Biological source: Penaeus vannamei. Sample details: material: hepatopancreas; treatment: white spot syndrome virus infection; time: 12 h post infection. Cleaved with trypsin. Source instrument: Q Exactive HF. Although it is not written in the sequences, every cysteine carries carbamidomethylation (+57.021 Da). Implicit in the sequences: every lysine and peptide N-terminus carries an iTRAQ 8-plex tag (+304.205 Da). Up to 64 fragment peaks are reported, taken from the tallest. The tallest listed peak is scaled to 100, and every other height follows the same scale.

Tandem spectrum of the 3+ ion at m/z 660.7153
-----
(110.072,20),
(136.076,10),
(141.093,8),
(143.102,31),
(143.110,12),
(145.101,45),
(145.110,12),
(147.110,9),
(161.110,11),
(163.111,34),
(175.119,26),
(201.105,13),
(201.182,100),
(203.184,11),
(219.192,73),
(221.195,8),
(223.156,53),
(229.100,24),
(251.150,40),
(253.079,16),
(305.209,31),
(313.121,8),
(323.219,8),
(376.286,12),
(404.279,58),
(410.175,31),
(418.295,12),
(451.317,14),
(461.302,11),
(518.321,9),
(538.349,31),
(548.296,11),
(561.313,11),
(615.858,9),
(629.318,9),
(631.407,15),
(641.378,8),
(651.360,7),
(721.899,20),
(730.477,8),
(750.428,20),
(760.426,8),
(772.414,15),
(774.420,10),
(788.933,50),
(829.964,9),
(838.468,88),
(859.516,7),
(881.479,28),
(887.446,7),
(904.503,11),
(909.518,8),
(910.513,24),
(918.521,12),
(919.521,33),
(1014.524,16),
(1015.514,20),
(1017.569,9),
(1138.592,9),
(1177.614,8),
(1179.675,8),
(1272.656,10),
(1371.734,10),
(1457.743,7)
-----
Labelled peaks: 451.317 = y1+ +K, 538.349 = y2+ +S, 750.428 = y4+ +PD, 561.313 = y7++ +TNR, 760.426 = y11++, 788.933 = y12++ +G, 404.279 = b1+ +V, 461.302 = b2+ +G, 518.321 = b3+ +G, 631.407 = b4+ +I, 730.477 = b5+ +V, 859.516 = b6+ +E, 615.858 = b9++ +TNR, 721.899 = b11++ +PD, 376.286 = a1+, 305.209 = intact tag
Peptide call: VGGIVETNRPDSK
Conf.: 0.99
Modified residues: only the fixed ones | Chemical formula: C71[13C]14H146N24[15N]2O27 | Share of listed intensity explained: 24% | Backbone bonds with an ion: 9 of 12 | Species: Penaeus vannamei | Order not fixed by the main ion series: T7-R9, P10-D11